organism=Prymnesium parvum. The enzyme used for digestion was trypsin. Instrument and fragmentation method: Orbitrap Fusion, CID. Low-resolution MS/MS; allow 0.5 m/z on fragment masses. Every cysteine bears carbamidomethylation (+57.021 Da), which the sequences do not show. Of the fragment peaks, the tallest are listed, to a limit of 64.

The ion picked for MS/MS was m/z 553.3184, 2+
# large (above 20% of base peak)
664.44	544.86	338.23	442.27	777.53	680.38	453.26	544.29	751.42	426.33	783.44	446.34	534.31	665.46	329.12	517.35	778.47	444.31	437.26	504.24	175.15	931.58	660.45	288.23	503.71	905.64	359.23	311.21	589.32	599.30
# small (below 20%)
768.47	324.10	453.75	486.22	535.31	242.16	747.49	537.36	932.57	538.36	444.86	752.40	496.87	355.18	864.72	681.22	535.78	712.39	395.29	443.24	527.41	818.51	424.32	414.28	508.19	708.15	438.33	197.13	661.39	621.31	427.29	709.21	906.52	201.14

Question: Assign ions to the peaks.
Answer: 680.38 y6, 544.29 p-18^2, 751.42 y7, 426.33 b5, 446.34 y4, 517.35 y5, 175.15 y1, 931.58 b10, 660.45 b7, 288.23 y2, 359.23 y3, 589.32 b6, 242.16 b3, 747.49 b8, 932.57 b10+i, 752.40 y7+i, 355.18 b4, 681.22 y6+i, 818.51 b9, 661.39 b7+i, 427.29 b5+i

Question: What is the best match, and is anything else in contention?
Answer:
* AAVLAYASAIR | 0.99

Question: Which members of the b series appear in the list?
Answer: b3, b4, b5, b6, b7, b8, b9 and b10.

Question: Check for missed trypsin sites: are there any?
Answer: Missed cleavages: none.